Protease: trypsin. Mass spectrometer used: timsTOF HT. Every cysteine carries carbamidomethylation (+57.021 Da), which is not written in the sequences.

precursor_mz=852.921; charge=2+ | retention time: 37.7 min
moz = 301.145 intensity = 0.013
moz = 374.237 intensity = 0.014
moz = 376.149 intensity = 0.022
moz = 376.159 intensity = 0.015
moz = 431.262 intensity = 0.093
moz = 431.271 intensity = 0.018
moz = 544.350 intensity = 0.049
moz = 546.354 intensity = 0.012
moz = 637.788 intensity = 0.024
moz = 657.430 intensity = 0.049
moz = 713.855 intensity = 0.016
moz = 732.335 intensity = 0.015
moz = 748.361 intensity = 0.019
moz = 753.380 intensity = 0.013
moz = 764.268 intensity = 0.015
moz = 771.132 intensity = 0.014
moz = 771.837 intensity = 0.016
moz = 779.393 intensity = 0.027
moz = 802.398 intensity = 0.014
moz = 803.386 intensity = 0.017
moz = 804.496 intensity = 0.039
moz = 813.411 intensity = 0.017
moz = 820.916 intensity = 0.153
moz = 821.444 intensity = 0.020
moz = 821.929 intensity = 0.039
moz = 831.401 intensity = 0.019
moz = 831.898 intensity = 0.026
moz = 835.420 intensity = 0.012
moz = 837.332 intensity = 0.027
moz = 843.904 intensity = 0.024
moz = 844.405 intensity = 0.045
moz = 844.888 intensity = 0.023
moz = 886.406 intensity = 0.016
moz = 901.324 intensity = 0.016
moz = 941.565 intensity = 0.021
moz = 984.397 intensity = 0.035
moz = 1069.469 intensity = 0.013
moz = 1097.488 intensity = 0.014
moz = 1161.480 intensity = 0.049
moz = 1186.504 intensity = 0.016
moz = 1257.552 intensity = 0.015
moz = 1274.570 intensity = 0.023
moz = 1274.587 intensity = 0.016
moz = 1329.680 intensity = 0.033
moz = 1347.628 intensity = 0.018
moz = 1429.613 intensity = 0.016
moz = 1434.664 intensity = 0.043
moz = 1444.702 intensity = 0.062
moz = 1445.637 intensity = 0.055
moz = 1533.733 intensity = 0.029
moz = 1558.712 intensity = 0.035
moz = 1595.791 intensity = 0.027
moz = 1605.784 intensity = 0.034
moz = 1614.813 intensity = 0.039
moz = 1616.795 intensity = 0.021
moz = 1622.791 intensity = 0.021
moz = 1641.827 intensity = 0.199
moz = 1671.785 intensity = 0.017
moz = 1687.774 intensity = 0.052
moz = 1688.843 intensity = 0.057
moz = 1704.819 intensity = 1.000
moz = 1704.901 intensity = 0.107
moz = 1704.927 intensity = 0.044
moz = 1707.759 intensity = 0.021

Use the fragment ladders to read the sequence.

The precursor appears at m/z 852.921 with charge 2+; its neutral mass is 1703.827 Da.

In the y series, reading runs from the C-terminus and begins at water plus a proton (19.018):
y 374.237: +355.219 = a stretch that the mass alone does not identify
y 431.262: +57.025 = G
y 544.350: +113.088 = L/I
y 657.430: +113.080 = L/I
y 804.496: +147.066 = F
y 941.565: +137.069 = H
y 1329.680: +388.115 = a stretch that the mass alone does not identify
y 1444.702: +115.022 = D
Gap between the last y ion and the whole peptide (MH+): 260.13 = a gap consistent with F + L/I, or L/I + M(+15.99), or P + Y

The b series is read from the N-terminus and starts from a proton (1.007):
b 376.159: +375.152 = a stretch that the mass alone does not identify
b 764.268: +388.109 = a stretch that the mass alone does not identify
b 901.324: +137.056 = H
b 1161.480: +260.156 = a gap consistent with F + L/I
b 1274.570: +113.090 = L/I
b 1445.637: +171.067 = a gap consistent with G + N
b 1558.712: +113.075 = L/I
Subtracting water and the last b ion from MH+: 128.11 = K

Given the precursor mass, the b ion at 1445.637 and the y ion at 374.237 break bonds that are 114.03 apart: N

These singly charged ions give only part of the sequence: [260.13]D[388.109]HFLLGNLK. Read L as L or I.

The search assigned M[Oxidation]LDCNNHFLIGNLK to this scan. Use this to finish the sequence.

Gap 260.13 -> M[Oxidation]L (260.119)
Gap 388.109 -> C[Carbamidomethyl]NN (388.117)
Calculated mass 1703.812 Da; observed 1703.827 Da.

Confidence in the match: 99%
Annotation:
374.237,y(3)
376.159,b(3)
431.262,y(4)
544.350,y(5)
637.788,b(10)^2
657.430,y(6)
713.855,y(12)-H2O^2
764.268,b(6)
779.393,y(13)^2
804.496,y(7)
820.916,precursor-CH4SO^2
837.332,b(7)-CH4SO
843.904,precursor-H2O^2
844.405,precursor-NH3^2
901.324,b(7)
941.565,y(8)
984.397,b(8)-CH4SO
1097.488,b(9)-CH4SO
1161.480,b(9)
1257.552,b(10)-NH3
1274.570,b(10)
1329.680,y(11)
1444.702,y(12)
1445.637,b(12)
1558.712,b(13)
1704.819,precursor